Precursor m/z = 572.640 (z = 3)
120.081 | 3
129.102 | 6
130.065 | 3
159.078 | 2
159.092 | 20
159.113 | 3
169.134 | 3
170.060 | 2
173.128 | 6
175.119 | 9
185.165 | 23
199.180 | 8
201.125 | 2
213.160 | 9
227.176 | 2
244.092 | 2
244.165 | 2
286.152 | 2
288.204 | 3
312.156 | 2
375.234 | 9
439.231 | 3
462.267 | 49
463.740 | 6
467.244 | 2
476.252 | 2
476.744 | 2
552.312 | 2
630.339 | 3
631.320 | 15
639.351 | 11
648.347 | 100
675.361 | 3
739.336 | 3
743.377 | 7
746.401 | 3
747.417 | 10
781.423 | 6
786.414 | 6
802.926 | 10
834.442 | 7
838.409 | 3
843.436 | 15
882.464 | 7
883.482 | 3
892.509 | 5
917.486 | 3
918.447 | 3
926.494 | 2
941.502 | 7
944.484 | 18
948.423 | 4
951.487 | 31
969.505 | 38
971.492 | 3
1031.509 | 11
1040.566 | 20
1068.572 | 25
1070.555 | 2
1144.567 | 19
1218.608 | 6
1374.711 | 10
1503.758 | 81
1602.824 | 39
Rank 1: LVERPEGTSVWSSLR
Posterior probability: 99%
Close rivals: none in contention
Modified residues: none | Molecular formula: C75H122N22O24 | Share of listed intensity explained: 73% | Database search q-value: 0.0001 | Order not shown by the fragments: P5-G7
Matched peaks:
120.081 | 3 "unknown"
129.102 | 6 "unknown"
130.065 | 3 "unknown"
159.078 | 2 "int(GT)"
159.092 | 20 "imm W"
159.113 | 3 "unknown"
169.134 | 3 "unknown"
170.060 | 2 "unknown"
173.128 | 6 "int(SL-CO)"
175.119 | 9 "y1"
185.165 | 23 "a2"
199.180 | 8 "unknown"
201.125 | 2 "int(SL)"
213.160 | 9 "b2"
227.176 | 2 "unknown"
244.092 | 2 "unknown"
244.165 | 2 "unknown"
286.152 | 2 "int(ER)"
288.204 | 3 "y2"
312.156 | 2 "unknown"
375.234 | 9 "y3"
439.231 | 3 "unknown"
462.267 | 49 "y4"
463.740 | 6 "unknown"
467.244 | 2 "unknown"
476.252 | 2 "b9-H2O²⁺"
476.744 | 2 "b9-NH3²⁺"
552.312 | 2 "unknown"
630.339 | 3 "y5-H2O"
631.320 | 15 "y5-NH3"
639.351 | 11 "unknown"
648.347 | 100 "y5"
675.361 | 3 "unknown"
739.336 | 3 "unknown"
743.377 | 7 "y13-H2O²⁺"
746.401 | 3 "unknown"
747.417 | 10 "y6"
781.423 | 6 "b7"
786.414 | 6 "unknown"
802.926 | 10 "unknown"
834.442 | 7 "y7"
838.409 | 3 "unknown"
843.436 | 15 "unknown"
882.464 | 7 "b8"
883.482 | 3 "unknown"
892.509 | 5 "unknown"
917.486 | 3 "y8-H2O"
918.447 | 3 "unknown"
926.494 | 2 "unknown"
941.502 | 7 "a9"
944.484 | 18 "unknown"
948.423 | 4 "unknown"
951.487 | 31 "b9-H2O"
969.505 | 38 "b9"
971.492 | 3 "unknown"
1031.509 | 11 "unknown"
1040.566 | 20 "unknown"
1068.572 | 25 "b10"
1070.555 | 2 "unknown"
1144.567 | 19 "unknown"
1218.608 | 6 "y11"
1374.711 | 10 "y12"
1503.758 | 81 "y13"
1602.824 | 39 "y14"

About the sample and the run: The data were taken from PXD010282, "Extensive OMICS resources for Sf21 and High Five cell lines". Species listed for the study: Spodoptera frugiperda and Trichoplusia ni. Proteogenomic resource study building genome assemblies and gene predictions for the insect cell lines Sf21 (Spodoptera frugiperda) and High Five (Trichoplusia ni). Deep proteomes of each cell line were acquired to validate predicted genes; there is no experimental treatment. Sample conditions: strain: High Five; material: cells; extract: tryptic peptides, high pH reversed-phase prefractionated; method: MaxQuant Andromeda peak list, HCD FTMS. Enzyme: trypsin. The peak lists were processed by MaxQuant, which moves fragments of known charge to their 1+ m/z.